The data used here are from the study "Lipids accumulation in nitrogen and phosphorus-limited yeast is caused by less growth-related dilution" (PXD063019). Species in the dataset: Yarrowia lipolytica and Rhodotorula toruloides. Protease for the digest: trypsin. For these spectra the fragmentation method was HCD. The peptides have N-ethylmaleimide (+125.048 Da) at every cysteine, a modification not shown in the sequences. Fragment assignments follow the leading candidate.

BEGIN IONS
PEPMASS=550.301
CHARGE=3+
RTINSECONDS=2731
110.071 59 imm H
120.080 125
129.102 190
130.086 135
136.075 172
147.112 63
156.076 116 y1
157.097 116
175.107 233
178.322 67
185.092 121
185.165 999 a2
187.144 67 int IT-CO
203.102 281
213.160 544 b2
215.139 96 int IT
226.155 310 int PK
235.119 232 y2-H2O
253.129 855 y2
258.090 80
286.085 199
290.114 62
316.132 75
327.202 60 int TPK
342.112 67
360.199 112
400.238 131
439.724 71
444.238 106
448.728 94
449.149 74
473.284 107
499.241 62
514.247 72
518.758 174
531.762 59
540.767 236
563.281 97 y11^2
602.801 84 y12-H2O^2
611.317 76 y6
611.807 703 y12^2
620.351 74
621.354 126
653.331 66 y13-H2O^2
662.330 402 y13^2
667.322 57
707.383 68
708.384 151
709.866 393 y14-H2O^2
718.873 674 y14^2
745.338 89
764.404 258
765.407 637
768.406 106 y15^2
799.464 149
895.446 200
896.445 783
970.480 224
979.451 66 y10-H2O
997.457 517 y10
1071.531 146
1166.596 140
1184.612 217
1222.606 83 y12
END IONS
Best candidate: LVITPKPDSSGTSIPH [0.99]
Modifications: none | Explained intensity: 50% | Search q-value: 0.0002 | Peptide ends: one end was not made by the enzyme | Order taken from the database: P7-S10, G11-I14